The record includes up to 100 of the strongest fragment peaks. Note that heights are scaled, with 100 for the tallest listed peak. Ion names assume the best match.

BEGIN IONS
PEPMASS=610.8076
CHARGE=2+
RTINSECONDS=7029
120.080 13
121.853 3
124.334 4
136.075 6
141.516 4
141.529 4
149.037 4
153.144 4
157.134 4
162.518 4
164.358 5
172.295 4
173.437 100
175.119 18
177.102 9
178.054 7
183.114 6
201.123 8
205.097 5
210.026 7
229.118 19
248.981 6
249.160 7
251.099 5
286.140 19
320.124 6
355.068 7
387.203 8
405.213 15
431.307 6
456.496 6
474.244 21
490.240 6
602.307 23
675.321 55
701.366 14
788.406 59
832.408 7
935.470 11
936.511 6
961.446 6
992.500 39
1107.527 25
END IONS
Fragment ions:
ion	m/z
y1+	175.119
y3+	490.240
y5+	675.321
y6+	788.406
y7+	935.470
y8+	992.500
y9+	1107.527
b2+	229.118
b3+	286.140
a2+	201.123
internal GF-CO	177.102
internal GF	205.097
internal DGF	320.124
immonium F	120.080
Sequence: LDGFLGQWER
How sure: 99%
Also possible: none
Modifications: none
Formula: C56H81N15O16
Theoretical neutral mass: 1219.5986 Da
Mass error: +1.7 ppm
Explained intensity: 49%
Bonds covered: 7 of 9
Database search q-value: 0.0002
Protein match: Testis-specific serine kinase substrate (Tsks, O54887)
Residues: 355-364
Protein's organism: Mus musculus
Precursor neutral mass: 1219.601 Da
Residues the ladder does not order: G6-Q7, W8-E9
Another precursor seems to contribute: TSQEELLAEMVQGQNR/3 at m/z 611.63, with y4+ 474.244, y6+ 701.366, y7+ 832.408, y8+ 961.446

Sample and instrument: The sample was prepared from Mus musculus. Immunoprecipitation of SLX/SLXL1 from mouse testis lysate followed by mass spectrometry. Testes from wild type, Slx knockout, Slxl1 knockout and double knockout males were compared to identify interacting proteins. Recorded for this sample: material: testis lysate; treatment: SLX/SLXL1 antibody immunoprecipitation. The proteins underwent trypsin digestion. These are HCD spectra.